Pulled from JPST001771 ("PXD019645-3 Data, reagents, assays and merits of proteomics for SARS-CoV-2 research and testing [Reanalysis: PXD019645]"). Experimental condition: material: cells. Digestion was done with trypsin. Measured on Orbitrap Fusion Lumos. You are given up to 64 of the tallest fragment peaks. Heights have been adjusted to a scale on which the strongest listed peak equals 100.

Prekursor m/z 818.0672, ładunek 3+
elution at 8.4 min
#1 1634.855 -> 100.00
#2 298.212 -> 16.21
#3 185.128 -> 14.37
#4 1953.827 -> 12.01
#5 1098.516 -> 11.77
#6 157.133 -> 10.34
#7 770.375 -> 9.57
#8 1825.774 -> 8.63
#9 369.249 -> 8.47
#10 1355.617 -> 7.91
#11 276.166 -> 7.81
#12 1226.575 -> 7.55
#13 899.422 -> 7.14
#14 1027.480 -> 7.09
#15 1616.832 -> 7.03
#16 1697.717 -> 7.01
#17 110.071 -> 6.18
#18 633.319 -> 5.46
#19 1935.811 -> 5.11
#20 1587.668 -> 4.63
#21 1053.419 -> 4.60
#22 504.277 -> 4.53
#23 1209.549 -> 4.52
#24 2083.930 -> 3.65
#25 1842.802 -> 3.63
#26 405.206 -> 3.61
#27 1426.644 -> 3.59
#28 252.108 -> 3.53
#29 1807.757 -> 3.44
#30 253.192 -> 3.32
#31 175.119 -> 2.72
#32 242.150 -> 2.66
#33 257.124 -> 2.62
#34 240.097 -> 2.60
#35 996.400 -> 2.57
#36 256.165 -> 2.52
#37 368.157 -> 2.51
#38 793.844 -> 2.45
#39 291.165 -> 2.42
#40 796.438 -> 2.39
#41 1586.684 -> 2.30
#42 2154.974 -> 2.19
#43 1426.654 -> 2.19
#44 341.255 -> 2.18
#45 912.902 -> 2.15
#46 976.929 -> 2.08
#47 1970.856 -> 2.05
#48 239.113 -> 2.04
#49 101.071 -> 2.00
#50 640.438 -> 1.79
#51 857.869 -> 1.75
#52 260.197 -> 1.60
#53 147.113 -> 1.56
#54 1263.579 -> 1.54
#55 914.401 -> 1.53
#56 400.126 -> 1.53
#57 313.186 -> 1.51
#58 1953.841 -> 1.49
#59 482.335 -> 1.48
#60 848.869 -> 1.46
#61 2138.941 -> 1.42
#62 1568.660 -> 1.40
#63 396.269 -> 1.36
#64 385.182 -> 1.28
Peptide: ALLALQQQC[+57.0215]AEQAQEHEVETR - 0.99
PTMs: carbamidomethylation on C9 | Elemental formula: C101H166N32O37S | Precursor mass error: -0.6 ppm | Intensity explained: 52% | Bonds covered: 19 of 20 | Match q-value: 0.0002 | Measured neutral mass: 2451.180 Da | Order not shown by the fragments: A1-L2
Peak identities: 298.212 -> b(3), 185.128 -> b(2), 1098.516 -> y(9), 157.133 -> a(2), 770.375 -> y(6), 1825.774 -> y(15)-NH3, 369.249 -> b(4), 1355.617 -> y(11), 276.166 -> y(2), 1226.575 -> y(10), 899.422 -> y(7), 1027.480 -> y(8), 1697.717 -> y(14)-NH3, 110.071 -> H immonium, 633.319 -> y(5), 504.277 -> y(4), 1209.549 -> y(10)-NH3, 2083.930 -> y(17), 1842.802 -> y(15), 405.206 -> y(3), 175.119 -> y(1), 242.150 -> LQ internal, 257.124 -> QQ internal, 793.844 -> y(13)++, 1586.684 -> y(13), 2154.974 -> y(18), 1426.654 -> y(12), 341.255 -> a(4), 912.902 -> y(15)-H2O++, 976.929 -> y(16)-H2O++, 1970.856 -> y(16), 101.071 -> Q immonium, 857.869 -> y(14)++, 313.186 -> ALQ internal, 1953.841 -> y(16)-NH3, 482.335 -> b(5), 848.869 -> y(14)-H2O++, 1568.660 -> y(13)-H2O, 385.182 -> QQQ internal